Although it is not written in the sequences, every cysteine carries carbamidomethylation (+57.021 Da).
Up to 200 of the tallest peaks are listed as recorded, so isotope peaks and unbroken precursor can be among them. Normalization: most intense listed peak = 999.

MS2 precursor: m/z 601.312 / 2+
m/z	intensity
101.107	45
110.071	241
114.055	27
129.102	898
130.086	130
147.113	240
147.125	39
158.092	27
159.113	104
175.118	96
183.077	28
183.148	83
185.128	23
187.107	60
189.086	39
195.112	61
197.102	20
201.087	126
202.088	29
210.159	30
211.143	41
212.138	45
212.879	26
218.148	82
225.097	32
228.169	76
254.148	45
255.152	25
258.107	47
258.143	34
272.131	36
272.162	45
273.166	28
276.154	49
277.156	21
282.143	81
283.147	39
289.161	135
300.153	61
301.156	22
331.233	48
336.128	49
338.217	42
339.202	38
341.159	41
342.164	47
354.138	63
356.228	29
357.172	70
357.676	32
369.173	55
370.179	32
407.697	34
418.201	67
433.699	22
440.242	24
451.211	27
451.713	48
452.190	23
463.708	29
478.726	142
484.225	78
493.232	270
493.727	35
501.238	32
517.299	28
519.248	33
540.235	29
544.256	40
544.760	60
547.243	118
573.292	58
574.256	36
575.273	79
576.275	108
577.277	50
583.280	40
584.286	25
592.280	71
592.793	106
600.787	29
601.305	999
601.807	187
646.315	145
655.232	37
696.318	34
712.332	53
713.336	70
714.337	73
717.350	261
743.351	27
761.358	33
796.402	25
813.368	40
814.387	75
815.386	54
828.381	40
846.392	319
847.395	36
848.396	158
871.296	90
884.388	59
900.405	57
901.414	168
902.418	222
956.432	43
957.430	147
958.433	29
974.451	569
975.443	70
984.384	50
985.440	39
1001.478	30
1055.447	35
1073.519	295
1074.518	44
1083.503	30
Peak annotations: 175.118 y1 +R; 289.161 y2 +N; 418.201 y3 +E; 547.243 y4 +E; 646.315 y5 +V; 717.350 y6 +A; 846.392 y7 +E; 974.451 y8 +Q; 1073.519 y9 +V; 228.169 b2 +KV; 356.228 b3 +Q; 158.092 y1-NH3; 272.131 y2-NH3; 828.381 y7-H2O; 956.432 y8-H2O; 957.430 y8-NH3; 478.726 y8-H2O(2+); 210.159 b2-H2O; 211.143 b2-NH3; 338.217 b3-H2O; 339.202 b3-NH3; 101.107 a1; 592.793 precursor-NH3(2+); 282.143 internal-EAV-H2O; 300.153 internal-EAV; 301.156 internal-EAV 13C; 847.395 y7 13C; 958.433 y8-NH3 13C; 1074.518 y9 13C
Peptide: KVQEAVEENR
Certainty: 99%
Formula: C49H84N16O19 | Intensity explained: 30% | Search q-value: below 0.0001 | Source protein: Glycerol kinase (Gk, Q64516) | Location: 163-172 | Neutral mass: 1200.609 Da | Order not shown by the fragments: none

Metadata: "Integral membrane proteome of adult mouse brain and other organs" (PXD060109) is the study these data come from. The sample derives from Mus musculus. Sample conditions: genotype: wild type; material: heart; extract: integral membrane fraction (carbonate-extracted); time: adult. Enzyme: trypsin.